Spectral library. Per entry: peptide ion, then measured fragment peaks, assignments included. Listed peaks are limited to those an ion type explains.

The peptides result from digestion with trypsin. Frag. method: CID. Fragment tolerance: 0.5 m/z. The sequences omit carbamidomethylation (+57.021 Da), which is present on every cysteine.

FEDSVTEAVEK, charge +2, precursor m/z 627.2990
248.93 7 a2
276.99 15 b2
578.06 8 b5
618.29 100 parent-H2O^2
676.05 19 y6
677.12 10 y6 iso1
775.12 6 y7
977.28 32 y9
Reliability: 99%

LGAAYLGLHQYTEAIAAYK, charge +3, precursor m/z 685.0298
512.68 29 b10^2
515.24 98 y9^2
594.25 19 b11^2
618.33 24 y6-H2O or a7
636.39 18 y6
644.90 21 b12^2
646.18 18 b7
647.60 31 y18^3 or y11^2
679.17 20 parent-H2O^3
704.83 27 y12^2
732.91 78 y13^2
789.44 66 y14^2
870.86 100 y15^2
906.47 43 y16^2
941.92 44 y17^2
970.33 56 y18^2
Reliability: 99%

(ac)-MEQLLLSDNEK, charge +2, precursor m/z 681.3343
389.98 34 y3
431.07 14 b3
504.95 69 y4
506.03 18 y4 iso1
544.01 41 b4
544.92 12 b4 iso1
592.03 100 y5
592.98 40 y5 iso1
657.07 78 b5
671.96 38 parent-H2O^2
705.09 50 y6
770.10 94 b6
771.07 41 b6 iso1
818.09 43 y7
857.15 60 b7
858.20 35 b7 iso1
Reliability: 99%